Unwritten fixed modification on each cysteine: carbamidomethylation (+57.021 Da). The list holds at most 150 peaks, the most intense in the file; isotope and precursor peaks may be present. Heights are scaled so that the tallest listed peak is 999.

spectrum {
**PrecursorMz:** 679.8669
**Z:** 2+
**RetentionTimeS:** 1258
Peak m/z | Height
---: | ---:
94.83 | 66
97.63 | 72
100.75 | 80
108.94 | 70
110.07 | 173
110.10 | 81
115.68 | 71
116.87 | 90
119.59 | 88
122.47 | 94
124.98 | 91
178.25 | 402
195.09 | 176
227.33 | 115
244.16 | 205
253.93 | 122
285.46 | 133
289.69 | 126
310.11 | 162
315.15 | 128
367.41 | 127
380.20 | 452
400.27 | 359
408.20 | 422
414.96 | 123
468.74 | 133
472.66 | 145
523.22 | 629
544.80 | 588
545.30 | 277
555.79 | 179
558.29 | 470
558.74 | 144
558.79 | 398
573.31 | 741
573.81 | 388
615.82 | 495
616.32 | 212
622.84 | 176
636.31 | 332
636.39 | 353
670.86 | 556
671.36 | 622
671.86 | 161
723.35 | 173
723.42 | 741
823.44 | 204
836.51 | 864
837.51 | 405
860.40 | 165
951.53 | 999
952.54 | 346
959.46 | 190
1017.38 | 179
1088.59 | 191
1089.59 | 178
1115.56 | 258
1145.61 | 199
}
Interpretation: GGVGHDLSHVRPK (very high)
Mods: none
Molecular formula: C58H95N21O17
Calculated monoisotopic mass: 1357.7215 Da
Precursor neutral mass: 1357.719 Da
Order not shown by the fragments: P12-K13
Ions assigned: 110.07 [Imm-H], 195.09 [internal GH], 244.16 [y2+], 310.11 [internal GHD], 380.20 [a5+], 400.27 [y3+], 408.20 [b5+], 523.22 [b6+], 544.80 [y9++], 545.30 [y9++ iso1], 558.29 [b11++], 558.79 [b11++ iso1], 573.31 [y10++], 573.81 [y10++ iso1], 622.84 [y11++], 636.31 [b7+], 636.39 [y5+], 670.86 [precursor-H2O++], 671.36 [precursor-H2O++ iso1], 723.35 [b8+], 723.42 [y6+], 836.51 [y7+], 837.51 [y7+ iso1], 860.40 [b9+], 951.53 [y8+], 952.54 [y8+ iso1], 959.46 [b10+], 1088.59 [y9+], 1089.59 [y9+ iso1], 1115.56 [b11+], 1145.61 [y10+]

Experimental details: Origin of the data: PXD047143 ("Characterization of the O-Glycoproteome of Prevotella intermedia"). This sample is of Prevotella intermedia ATCC 25611 = DSM 20706 origin. Recorded for this sample: strain: ATCC 25611. The digestion used trypsin. Tandem mass spectra were obtained on Orbitrap Fusion Lumos.